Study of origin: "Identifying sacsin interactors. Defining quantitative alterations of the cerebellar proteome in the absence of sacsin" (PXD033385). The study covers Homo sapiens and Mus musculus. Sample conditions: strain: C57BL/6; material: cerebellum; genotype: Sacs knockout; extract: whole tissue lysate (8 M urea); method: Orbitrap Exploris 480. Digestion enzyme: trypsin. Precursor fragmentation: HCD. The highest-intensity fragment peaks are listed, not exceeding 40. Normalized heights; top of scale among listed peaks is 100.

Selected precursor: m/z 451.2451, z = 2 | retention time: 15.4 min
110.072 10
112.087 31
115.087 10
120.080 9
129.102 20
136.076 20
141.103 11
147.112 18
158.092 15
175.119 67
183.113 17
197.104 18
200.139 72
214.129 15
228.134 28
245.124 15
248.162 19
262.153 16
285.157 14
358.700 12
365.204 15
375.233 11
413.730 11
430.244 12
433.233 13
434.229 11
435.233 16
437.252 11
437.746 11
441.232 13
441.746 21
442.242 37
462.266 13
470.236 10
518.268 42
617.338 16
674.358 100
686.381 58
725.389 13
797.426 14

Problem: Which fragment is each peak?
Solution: 175.12 -> y1 +R; 518.27 -> y5; 617.34 -> y6 +V; 674.36 -> y7 +G; 228.13 -> b2 +NL; 285.16 -> b3 +G; 158.09 -> y1-NH3; 214.13 -> y2-H2O; 200.14 -> a2; 442.24 -> prec-H2O(2+); 112.09 -> imm. R-NH3

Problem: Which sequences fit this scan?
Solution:
- NLGVSAQGR | 98%

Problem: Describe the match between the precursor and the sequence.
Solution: The error is -2.3 ppm, given a calculated m/z of 451.2461.

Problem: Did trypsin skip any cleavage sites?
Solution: No site was missed.

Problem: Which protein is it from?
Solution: Uncharacterized protein C6orf47 homolog (D17h6s53e, Q9Z1R4, Mus musculus), residues 126 to 134.

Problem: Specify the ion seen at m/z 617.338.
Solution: That peak, m/z 617.338, is y6: the last 6 residues (VSAQGR), charge 1+.